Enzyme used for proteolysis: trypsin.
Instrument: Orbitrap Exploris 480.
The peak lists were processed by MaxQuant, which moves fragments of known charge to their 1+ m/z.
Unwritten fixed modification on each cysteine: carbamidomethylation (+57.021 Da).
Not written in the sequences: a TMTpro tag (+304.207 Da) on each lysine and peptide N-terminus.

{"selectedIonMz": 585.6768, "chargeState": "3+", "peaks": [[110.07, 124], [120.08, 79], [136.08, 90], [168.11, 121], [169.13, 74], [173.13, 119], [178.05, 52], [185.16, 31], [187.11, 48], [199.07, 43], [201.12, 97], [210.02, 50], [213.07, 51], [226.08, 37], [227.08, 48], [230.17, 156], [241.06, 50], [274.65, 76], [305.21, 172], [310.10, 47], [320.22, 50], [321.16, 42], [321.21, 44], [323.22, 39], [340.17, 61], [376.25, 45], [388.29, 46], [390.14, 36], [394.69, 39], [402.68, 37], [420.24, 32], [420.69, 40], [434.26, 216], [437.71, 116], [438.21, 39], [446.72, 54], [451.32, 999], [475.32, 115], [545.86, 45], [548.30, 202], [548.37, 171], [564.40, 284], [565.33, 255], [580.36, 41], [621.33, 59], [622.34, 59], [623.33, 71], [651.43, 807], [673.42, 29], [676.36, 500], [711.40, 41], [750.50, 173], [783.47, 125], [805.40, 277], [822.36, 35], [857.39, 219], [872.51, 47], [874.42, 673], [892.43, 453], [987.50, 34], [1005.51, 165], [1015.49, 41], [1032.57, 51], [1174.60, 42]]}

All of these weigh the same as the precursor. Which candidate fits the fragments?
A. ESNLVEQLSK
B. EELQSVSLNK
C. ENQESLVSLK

Answer: C (ENQESLVSLK).

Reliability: almost certain
Ions assigned:
- 451.32: y1
- 564.40: y2
- 651.43: y3
- 750.50: y4
- 434.26: b1
- 548.30: b2
- 676.36: b3
- 805.40: b4
- 892.43: b5
- 1005.51: b6
- 874.42: b5-18
- 987.50: b6-18
- 173.13: internal SL-28
- 187.11: internal VS
- 201.12: internal SL
- 305.21: tag ion